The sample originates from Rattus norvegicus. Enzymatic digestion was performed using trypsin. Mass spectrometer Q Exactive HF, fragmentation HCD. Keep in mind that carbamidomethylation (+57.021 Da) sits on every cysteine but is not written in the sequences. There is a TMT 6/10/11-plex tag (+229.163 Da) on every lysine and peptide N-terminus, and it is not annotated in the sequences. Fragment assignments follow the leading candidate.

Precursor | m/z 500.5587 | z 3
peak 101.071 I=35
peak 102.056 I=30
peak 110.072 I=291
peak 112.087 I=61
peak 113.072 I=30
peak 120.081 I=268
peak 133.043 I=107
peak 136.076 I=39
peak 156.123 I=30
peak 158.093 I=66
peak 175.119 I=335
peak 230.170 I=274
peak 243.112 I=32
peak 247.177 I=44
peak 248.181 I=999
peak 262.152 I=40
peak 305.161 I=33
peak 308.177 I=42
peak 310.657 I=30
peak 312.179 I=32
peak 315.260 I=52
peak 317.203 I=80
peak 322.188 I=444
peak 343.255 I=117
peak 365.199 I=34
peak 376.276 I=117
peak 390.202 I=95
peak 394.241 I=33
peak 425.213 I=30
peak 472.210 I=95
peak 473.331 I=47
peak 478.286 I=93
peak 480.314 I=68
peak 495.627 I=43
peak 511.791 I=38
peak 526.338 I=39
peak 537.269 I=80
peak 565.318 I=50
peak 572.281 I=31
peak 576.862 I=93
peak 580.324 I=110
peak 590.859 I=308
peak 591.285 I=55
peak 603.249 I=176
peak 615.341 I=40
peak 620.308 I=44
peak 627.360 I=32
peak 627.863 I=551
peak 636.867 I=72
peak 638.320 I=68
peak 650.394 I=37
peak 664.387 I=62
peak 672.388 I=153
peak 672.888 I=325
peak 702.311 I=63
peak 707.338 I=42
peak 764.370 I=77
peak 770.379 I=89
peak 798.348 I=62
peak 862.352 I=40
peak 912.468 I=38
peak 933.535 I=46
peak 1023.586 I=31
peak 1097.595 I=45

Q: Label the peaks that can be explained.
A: 175.119 y1+ +R, 312.179 y2+ +H, 472.210 y3+ +C, 603.249 y4+ +M, 702.311 y5+ +V, 862.352 y6+ +C, 390.202 b1+ +C, 537.269 b2+ +F, 638.320 b3+ +T, 798.348 b4+ +C, 158.093 y1-NH3+, 620.308 b3-H2O+, 110.072 imm. H, 112.087 imm. R-NH3, 120.081 imm. F, 133.043 imm. C(cam), 230.170 whole tag

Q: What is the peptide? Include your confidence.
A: CFTCVMCHR
Match confidence: very high, 99%

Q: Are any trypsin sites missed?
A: No.